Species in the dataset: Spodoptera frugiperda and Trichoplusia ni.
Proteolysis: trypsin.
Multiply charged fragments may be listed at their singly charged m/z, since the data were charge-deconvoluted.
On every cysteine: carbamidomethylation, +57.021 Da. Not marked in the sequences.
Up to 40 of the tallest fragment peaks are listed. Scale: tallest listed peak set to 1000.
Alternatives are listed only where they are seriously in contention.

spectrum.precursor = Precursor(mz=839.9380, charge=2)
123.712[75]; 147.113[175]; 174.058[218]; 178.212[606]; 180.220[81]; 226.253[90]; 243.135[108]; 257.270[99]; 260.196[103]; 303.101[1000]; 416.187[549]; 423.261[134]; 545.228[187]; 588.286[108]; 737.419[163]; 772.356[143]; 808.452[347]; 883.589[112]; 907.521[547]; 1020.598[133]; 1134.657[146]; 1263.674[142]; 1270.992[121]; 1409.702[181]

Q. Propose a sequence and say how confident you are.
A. [Acetyl]-MELENIVANTVYLK, 0.99

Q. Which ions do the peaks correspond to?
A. 147.11 -> y1; 174.06 -> b1; 243.14 -> internal EL; 260.20 -> y2; 303.10 -> b2; 416.19 -> b3; 423.26 -> y3; 545.23 -> b4; 737.42 -> y6; 772.36 -> b6; 808.45 -> y7; 907.52 -> y8; 1020.60 -> y9; 1134.66 -> y10; 1263.67 -> y11

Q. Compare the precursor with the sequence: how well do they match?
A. The calculated m/z is 839.9397, so the error is -2.0 ppm.

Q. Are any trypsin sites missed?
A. There are none.

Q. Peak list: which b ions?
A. b1, b2, b3, b4 and b6.